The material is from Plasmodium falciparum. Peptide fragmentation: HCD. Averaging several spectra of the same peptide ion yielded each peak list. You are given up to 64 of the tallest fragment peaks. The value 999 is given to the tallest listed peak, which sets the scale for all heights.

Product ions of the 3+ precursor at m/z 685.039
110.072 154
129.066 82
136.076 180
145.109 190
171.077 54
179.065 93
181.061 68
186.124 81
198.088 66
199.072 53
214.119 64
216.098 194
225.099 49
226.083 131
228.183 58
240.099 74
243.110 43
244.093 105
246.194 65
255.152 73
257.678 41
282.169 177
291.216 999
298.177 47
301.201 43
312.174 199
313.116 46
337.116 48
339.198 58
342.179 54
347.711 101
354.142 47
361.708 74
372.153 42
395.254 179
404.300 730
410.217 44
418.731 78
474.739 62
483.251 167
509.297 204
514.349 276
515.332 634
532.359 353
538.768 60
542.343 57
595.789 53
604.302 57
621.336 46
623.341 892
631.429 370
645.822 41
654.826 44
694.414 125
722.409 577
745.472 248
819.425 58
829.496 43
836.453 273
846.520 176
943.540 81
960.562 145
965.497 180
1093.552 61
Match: [+144.1021]-HINNVNEQNTNVQIK[+144.1021]
Match confidence: 0.99
Other contenders: none found
Elemental formula: C81[13C]6H145N27[15N]2O28
Monoisotopic mass: 2052.0956 Da
Share of listed intensity explained: 88%
Bond coverage: 14 of 14
Ions assigned: 110.07 is immonium H; 145.11 is whole tag; 186.12 is NV-CO internal; 198.09 is NT-H2O internal; 214.12 is NV internal; 216.10 is NT internal; 226.08 is NE-H2O internal; 243.11 is QN internal; 244.09 is NE internal; 255.15 is b3++; 282.17 is b1; 291.22 is y1; 312.17 is b4++; 342.18 is INN internal; 354.14 is NEQ-H2O internal; 361.71 is b5++; 372.15 is NEQ internal; 395.25 is b2; 404.30 is y2; 410.22 is b6-NH3++; 418.73 is b6++; 474.74 is b7-NH3++; 483.25 is b7++; 509.30 is b3; 514.35 is y3-H2O; 515.33 is y3-NH3; 532.36 is y3; 538.77 is b8-NH3++; 595.79 is b9-NH3++; 604.30 is b9++; 623.34 is b4; 631.43 is y4; 645.82 is b10-H2O++; 654.83 is b10++; 694.41 is a5; 722.41 is b5; 745.47 is y5; 819.43 is b6-NH3; 829.50 is y6-NH3; 836.45 is b6; 846.52 is y6; 943.54 is y7-NH3; 960.56 is y7; 965.50 is b7; 1093.55 is b8